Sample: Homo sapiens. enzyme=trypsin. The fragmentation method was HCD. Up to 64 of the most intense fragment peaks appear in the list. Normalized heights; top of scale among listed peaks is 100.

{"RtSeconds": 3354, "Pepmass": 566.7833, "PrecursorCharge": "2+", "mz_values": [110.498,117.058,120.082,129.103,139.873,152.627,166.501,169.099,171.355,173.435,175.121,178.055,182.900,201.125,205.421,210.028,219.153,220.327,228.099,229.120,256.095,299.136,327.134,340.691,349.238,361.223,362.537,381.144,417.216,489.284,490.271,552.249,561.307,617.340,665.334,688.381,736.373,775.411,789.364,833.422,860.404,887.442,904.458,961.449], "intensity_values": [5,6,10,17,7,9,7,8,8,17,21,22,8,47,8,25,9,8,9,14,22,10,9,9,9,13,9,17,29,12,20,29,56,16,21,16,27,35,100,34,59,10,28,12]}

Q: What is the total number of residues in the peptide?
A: Peptide length = 10 residues.

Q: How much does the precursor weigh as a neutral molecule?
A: A neutral mass of 1131.552 Da follows from (m/z − 1.00728) × 2.

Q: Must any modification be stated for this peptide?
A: No reportable modification.

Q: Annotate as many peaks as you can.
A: 175.121 is y1, 489.284 is y4, 617.340 is y5, 688.381 is y6, 775.411 is y7, 904.458 is y8, 229.120 is b2, 201.125 is a2

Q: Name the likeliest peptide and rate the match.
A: DLESAQSLNR
Confidence: 0.99